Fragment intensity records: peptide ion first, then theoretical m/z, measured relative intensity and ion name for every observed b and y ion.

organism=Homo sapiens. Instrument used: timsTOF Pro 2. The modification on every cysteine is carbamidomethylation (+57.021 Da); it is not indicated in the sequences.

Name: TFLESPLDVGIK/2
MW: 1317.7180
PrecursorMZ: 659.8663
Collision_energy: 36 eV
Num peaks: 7
362.207 524 b3+
416.287 624 y4+
531.314 712 y5+
741.451 524 y7+
828.483 937 y8+
957.525 999 y9+
1070.609 300 y10+

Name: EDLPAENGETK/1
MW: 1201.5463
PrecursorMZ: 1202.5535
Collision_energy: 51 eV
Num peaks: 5
434.225 999 y4+
548.267 940 y5+
845.400 397 y8+
955.400 500 b9+
958.484 970 y9+

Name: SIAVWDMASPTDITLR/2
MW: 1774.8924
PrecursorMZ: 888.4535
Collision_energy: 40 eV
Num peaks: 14
272.160 999 b3+
371.229 733 b4+
389.251 533 y3+
502.335 352 y4+
557.308 714 b5+
672.335 476 b6+
815.462 989 y7+
902.494 333 y8+
973.531 609 y9+
1058.498 495 b10+
1104.572 485 y10+
1219.599 361 y11+
1387.656 457 b13+
1405.678 514 y12+

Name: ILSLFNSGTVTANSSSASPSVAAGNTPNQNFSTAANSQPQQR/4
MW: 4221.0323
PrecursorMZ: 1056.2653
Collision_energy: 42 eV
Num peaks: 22
431.236 535 y3+
528.289 999 y4+
550.776 473 y10++
656.347 259 y5+
688.403 187 b6+
743.379 303 y6+
775.435 820 b7+
832.456 518 b8+
857.422 80 y7+
894.425 473 y16++
928.460 464 y8+
933.504 500 b9+
999.497 535 y9+
1032.572 508 b10+
1065.999 321 y20++
1100.544 178 y10+
1101.518 526 y21++
1187.576 518 y11+
1204.657 89 b12+
1243.094 714 y24++
1545.217 544 y31++
1650.833 312 b17+

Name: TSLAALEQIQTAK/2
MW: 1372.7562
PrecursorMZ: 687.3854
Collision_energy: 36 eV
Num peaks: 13
302.171 717 b3+
373.208 999 b4+
444.245 693 b5+
557.329 266 b6+
560.340 572 y5+
686.372 483 b7+
688.399 693 y6+
817.441 403 y7+
930.525 161 y8+
1001.563 758 y9+
1072.600 467 y10+
1185.684 612 y11+
1272.716 234 y12+

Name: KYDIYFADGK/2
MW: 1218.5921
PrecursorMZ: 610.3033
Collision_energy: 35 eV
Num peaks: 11
390.198 999 y4+
407.193 537 b3+
537.267 388 y5+
683.340 358 b5+
700.330 552 y6+
813.414 611 y7+
830.408 522 b6+
928.441 567 y8+
1016.472 358 b8+
1073.494 686 b9+
1091.504 671 y9+